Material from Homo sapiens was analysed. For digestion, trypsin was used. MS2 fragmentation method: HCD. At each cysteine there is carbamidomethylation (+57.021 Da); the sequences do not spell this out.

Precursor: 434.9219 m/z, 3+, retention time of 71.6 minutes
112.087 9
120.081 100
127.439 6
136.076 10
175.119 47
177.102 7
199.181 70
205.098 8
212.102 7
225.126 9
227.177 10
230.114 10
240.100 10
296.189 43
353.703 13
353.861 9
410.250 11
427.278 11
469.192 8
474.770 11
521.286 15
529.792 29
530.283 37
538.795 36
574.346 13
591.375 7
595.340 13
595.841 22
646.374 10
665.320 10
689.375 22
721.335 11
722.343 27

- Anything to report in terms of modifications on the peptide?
  No, there is none to report.

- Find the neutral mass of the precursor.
  (m/z − 1.00728) × 3 = 1301.744 Da.

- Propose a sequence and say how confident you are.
    LIQEIDFLRR, 0.99

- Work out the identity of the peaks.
  immonium R-NH3 112.09
immonium F 120.08
y1 175.12
a2 199.18
b2 227.18
y4 2+ 296.19
y5 2+ 353.70
y6 2+ 410.25
y3-NH3 427.28
y7 2+ 474.77
y8-H2O 2+ 529.79
y8-NH3 2+ 530.28
y8 2+ 538.80
y4-NH3 574.35
y4 591.38
y9 2+ 595.34
y5-NH3 689.38